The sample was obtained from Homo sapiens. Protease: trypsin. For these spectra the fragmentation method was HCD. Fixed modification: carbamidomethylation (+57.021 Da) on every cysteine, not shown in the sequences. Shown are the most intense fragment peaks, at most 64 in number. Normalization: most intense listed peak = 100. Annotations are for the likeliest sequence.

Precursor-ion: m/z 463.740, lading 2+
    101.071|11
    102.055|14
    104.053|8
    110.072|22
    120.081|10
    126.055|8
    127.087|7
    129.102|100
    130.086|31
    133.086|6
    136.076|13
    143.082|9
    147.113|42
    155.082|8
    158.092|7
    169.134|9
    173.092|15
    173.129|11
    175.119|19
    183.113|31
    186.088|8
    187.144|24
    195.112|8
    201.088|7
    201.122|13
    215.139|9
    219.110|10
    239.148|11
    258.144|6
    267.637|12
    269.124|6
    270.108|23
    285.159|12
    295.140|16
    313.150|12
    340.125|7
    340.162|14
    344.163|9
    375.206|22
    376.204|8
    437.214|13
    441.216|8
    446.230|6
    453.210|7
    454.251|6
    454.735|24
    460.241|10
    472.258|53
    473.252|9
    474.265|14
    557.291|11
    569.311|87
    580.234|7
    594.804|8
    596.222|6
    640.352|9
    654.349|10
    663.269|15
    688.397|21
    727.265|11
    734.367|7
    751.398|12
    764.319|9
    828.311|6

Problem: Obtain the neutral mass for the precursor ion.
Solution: Taking the proton mass 1.00728 off the m/z and then multiplying by 2 gives 925.465 Da.

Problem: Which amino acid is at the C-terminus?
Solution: That is lysine (K).

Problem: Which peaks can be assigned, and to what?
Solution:
  147.11 y(1)+
  375.21 y(3)+
  472.26 y(4)+
  569.31 y(5)+
  285.16 y(5)++
  640.35 y(6)+
  186.09 b(2)+
  129.10 y(1)-H2O+
  130.09 y(1)-NH3+
  454.25 y(4)-H2O+
  269.12 b(3)-H2O+
  270.11 b(3)-NH3+
  340.16 b(4)-H2O+
  437.21 b(5)-H2O+
  101.07 a(1)+
  158.09 a(2)+
  454.74 prec-H2O++
  104.05 immonium M

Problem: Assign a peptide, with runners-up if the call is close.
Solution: QGTAPPPMK (prob. 0.99)

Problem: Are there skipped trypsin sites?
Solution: It has none.

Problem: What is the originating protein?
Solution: InaD-like protein (PATJ, Q8NI35), residues 1192 to 1200.